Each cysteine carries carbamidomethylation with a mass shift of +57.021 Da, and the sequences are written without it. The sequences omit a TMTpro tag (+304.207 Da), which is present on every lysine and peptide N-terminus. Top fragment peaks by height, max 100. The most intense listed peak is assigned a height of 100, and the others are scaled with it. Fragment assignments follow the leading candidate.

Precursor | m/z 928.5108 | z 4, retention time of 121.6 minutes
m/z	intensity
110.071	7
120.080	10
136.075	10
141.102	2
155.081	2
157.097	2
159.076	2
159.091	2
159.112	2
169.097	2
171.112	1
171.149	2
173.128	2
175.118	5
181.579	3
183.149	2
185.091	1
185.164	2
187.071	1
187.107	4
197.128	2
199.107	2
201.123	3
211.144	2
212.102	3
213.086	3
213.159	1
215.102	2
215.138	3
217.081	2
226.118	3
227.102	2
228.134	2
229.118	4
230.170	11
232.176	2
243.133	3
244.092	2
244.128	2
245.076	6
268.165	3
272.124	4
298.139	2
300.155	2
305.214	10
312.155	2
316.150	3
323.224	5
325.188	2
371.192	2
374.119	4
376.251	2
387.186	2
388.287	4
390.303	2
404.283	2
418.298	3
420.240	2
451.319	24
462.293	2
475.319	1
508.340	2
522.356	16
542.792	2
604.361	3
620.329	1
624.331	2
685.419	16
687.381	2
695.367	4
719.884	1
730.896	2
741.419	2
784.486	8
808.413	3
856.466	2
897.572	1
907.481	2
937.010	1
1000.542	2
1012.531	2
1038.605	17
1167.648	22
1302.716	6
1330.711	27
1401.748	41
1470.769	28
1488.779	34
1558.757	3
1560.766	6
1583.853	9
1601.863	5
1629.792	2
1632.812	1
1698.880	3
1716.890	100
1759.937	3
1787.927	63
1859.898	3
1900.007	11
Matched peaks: y(1) +K = 451.319 | y(2) +A = 522.356 | y(3) +Y = 685.419 | y(4) +V = 784.486 | y(5) +I = 897.572 | y(13)++ = 856.466 | b(3)++ +KGE = 462.293 | b(4) +D = 1038.605 | b(5) +E = 1167.648 | b(6) +Y = 1330.711 | b(7) +A = 1401.748 | b(8) +S = 1488.779 | b(9) +I = 1601.863 | b(10) +D = 1716.890 | b(11) +A = 1787.927 | b(13)++ +IV = 1000.542 | b(8)-H2O = 1470.769 | b(9)-H2O = 1583.853 | b(10)-H2O = 1698.880 | a(6) = 1302.716 | a(11) = 1759.937 | internal VG = 157.097 | internal AS = 159.076 | internal VS-CO = 159.112 | internal VS-H2O = 169.097 | internal SI-CO = 173.128 | internal IV-CO = 185.164 | internal GE = 187.071 | internal VS = 187.107 | internal SI = 201.123 | internal IV = 213.159 | internal VD = 215.102 | internal EI-CO = 215.138 | internal ED-CO = 217.081 | internal SVG-H2O = 226.118 | internal ID = 229.118 | internal EI = 243.133 | internal SVG = 244.128 | internal ED = 245.076 | internal GVD = 272.124 | internal SID-H2O = 298.139 | internal IDA = 300.155 | internal SID = 316.150 | internal VGVD = 371.192 | internal EDE = 374.119 | internal ASID = 387.186 | imm. Y = 136.075 | intact tag = 305.214
Candidates, best first: {"KGEDEYASIDAIVVSVGVDEEIVYAK": "99%"}
Molecular formula: C148[13C]21H271N31[15N]6O54
Calculated mass: 3710.0124 Da
Precursor mass error: +0.5 ppm
Matched intensity: 77%
Order not fixed by the main ion series: K1-E3, I12-V13, V14-E21

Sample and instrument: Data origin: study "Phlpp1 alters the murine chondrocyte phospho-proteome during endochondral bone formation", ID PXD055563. In terms of species, the sample is from Mus musculus. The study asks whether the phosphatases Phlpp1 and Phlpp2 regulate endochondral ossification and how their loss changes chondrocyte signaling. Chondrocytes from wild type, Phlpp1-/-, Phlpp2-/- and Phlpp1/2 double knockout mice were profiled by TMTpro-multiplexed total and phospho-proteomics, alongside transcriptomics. Sample details: material: chondrocytes; extract: total protein (unenriched); fraction: 10. enzyme=trypsin. Mass spectrometer used: Orbitrap Fusion Lumos.